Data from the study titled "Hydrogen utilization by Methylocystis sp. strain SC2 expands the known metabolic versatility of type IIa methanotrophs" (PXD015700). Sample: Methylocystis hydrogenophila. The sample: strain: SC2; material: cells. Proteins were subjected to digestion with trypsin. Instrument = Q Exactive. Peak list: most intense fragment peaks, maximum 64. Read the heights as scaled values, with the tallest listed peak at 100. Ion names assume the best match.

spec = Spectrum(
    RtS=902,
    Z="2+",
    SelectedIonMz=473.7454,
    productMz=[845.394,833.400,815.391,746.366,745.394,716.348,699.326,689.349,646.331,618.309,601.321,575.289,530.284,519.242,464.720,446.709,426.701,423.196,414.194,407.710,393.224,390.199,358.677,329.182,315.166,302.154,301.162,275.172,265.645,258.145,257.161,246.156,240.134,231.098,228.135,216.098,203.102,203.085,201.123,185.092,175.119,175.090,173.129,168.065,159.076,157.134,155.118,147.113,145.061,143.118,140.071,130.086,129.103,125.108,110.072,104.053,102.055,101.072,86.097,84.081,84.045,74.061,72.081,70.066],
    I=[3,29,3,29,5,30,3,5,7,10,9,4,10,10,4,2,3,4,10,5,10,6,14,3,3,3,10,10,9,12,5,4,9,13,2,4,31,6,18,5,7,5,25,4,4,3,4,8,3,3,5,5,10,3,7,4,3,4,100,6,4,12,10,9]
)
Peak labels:
* 86.10 = L/I immonium
* 833.40 = y8
* 746.37 = y7
* 173.13 = a2
* 201.12 = b2
* 258.15 = b3
* 275.17 = y2
* 72.08 = V immonium
* 618.31 = y5
* 129.10 = y1-H2O
* 519.24 = y4
* 240.13 = b3-H2O
* 147.11 = y1
* 84.08 = K-NH3 immonium
* 390.20 = y3
* 257.16 = y2-H2O
* 689.35 = y6
* 130.09 = y1-NH3
* 216.10 = int(SGA)
* 84.05 = E-H2O immonium
* 101.07 = Q immonium
* 815.39 = y8-H2O
* 102.06 = E immonium
* 315.17 = int(SGAV)
* 145.06 = int(SG)
* 329.18 = b4
* 228.14 = int(GAV)
Possible peptides:
1. LSGAVEDQK (secure)
PTMs: none | Explained intensity: 55% | Bond coverage: 8 of 8 | Observed mass: 945.476 Da | Order taken from the database: none